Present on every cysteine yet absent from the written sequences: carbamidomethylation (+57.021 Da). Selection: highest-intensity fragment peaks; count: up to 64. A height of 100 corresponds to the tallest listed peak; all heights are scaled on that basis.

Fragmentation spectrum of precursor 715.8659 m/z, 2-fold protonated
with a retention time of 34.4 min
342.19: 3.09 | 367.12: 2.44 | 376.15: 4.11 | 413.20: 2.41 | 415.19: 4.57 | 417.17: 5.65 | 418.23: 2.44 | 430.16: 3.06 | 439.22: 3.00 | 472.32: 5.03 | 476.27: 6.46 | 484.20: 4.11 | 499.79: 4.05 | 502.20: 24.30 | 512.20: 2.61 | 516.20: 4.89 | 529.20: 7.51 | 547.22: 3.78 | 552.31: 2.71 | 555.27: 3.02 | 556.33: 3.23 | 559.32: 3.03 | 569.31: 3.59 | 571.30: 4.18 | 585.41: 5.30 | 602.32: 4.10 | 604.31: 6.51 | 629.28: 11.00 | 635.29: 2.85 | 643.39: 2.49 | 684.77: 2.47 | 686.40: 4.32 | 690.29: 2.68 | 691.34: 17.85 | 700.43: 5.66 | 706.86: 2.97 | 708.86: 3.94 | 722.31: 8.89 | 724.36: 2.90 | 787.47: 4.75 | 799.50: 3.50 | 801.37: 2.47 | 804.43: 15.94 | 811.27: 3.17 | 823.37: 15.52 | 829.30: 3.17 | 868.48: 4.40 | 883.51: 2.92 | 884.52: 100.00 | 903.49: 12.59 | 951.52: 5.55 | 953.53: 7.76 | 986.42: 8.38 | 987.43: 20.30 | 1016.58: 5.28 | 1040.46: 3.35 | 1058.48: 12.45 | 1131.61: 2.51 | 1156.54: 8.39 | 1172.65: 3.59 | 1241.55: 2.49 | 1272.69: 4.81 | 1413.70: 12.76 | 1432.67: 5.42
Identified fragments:
472.32	y4
585.41	y5
700.43	y6
787.47	y7
884.52	y8
499.79	y9(2+)
376.15	b3
547.22	b5
529.20	b5-H2O
829.30	b8-NH3
706.86	prec-H2O(2+)
413.20	int(PSDI)
Likeliest peptide: (pyro)-QYTGNPSDIALLR
Confidence in the match: 99%
Elemental formula: C63H99N17O21
Monoisotopic mass: 1429.7201 Da
Precursor error: -2.0 ppm
Matched intensity: 32%
Bond coverage: 7 of 12
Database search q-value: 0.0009
Measured neutral mass: 1429.717 Da
Residues the ladder does not order: Q1-T3, A10-R13

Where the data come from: Source species: Phytophthora nicotianae. Sample conditions: material: zoospore flagella membrane fraction; time: zoospore stage; medium: V8 liquid medium, then 2% water agar for 7 days, zoospores released in water; extract: membrane-enriched (Mem-PER), SDS-PAGE gel band in-gel tryptic digest. The proteins were cleaved with trypsin. The instrument was timsTOF Pro.